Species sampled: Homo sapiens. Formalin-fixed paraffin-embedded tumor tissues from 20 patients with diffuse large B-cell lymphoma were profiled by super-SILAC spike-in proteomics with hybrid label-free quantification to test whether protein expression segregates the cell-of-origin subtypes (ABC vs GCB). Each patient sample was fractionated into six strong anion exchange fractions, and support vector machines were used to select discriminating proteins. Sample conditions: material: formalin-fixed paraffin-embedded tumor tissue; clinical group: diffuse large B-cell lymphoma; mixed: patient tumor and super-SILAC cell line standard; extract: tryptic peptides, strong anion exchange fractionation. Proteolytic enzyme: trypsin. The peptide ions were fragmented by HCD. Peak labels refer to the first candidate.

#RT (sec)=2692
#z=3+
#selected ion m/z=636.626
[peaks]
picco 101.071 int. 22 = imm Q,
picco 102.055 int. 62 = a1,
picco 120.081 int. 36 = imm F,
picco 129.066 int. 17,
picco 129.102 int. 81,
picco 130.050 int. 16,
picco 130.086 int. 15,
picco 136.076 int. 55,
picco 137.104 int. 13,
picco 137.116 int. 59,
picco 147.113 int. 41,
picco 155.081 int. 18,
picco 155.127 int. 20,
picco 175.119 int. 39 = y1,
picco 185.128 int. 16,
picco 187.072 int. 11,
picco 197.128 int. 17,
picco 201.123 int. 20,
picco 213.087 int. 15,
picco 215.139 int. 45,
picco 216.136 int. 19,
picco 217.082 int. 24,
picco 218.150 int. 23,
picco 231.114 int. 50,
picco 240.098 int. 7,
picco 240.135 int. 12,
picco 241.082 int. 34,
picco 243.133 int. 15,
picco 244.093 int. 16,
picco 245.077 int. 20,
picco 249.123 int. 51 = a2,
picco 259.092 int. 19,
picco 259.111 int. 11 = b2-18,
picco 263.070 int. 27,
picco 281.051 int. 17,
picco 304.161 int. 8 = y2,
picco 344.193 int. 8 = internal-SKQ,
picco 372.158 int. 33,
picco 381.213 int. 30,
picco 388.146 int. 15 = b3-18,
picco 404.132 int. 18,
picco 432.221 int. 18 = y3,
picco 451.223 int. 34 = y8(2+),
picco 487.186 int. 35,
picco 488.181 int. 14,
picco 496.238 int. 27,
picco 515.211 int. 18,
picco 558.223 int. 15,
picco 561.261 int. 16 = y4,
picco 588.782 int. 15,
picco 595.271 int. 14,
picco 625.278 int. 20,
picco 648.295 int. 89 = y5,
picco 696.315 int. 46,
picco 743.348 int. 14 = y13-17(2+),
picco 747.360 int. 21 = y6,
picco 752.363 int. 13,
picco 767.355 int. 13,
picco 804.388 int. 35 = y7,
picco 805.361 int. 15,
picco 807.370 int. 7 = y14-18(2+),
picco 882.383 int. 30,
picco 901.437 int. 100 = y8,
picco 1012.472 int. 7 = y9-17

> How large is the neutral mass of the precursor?
The value is 1906.856 Da, the product of (m/z − 1.00728) and 3.

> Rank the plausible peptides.
EFEEESKQPGVSEQQ[+0.9840]R (very likely)

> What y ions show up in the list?
y1, y2, y3, y4, y5, y6, y7 and y8.

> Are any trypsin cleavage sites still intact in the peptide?
1 missed, following K7.

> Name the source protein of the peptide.
Metastasis-associated protein MTA2 (MTA2, O94776), residues 65 to 80.